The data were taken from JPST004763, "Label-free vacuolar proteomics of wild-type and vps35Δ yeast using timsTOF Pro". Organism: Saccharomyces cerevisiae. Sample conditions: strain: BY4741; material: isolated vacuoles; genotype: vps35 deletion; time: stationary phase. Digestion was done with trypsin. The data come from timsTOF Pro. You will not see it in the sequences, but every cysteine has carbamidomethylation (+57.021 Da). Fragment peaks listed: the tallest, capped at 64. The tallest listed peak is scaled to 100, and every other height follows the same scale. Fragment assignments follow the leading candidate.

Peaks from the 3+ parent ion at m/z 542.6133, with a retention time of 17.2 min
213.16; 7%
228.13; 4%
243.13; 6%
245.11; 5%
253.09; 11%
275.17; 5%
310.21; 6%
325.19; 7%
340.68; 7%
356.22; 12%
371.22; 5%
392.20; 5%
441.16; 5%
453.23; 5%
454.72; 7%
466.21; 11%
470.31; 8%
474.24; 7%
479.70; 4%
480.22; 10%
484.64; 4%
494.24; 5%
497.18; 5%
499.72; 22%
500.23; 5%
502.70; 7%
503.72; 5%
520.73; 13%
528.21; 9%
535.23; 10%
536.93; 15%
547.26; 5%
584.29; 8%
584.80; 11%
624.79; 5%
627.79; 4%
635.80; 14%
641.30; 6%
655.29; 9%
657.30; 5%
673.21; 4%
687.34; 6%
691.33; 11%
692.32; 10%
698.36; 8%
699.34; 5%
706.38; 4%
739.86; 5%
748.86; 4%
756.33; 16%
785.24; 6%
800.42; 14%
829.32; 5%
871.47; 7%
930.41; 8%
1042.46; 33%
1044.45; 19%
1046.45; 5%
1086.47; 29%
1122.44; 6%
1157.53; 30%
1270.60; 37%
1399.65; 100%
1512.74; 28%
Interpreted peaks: 1399.65 (y(11)+), 1270.60 (y(10)+), 1157.53 (y(9)+), 1512.74 (y(12)+), 1044.45 (y(8)+), 536.93 (parent-NH3+++), 635.80 (y(10)++), 356.22 (b(3)+), 691.33 (y(11)-H2O++), 930.41 (y(7)+), 371.22 (y(3)-H2O+)
Sequences that fit:
1. ILEILNECHDELK	99%
Modifications: only the fixed ones
Error: +3.1 ppm
Intensity explained: 40%
Protein match: Mediator of RNA polymerase II transcription subunit 4 (MED4, Q12343)
Position in protein: 114-126
Protein's organism: Saccharomyces cerevisiae
Order taken from the database: E7-K13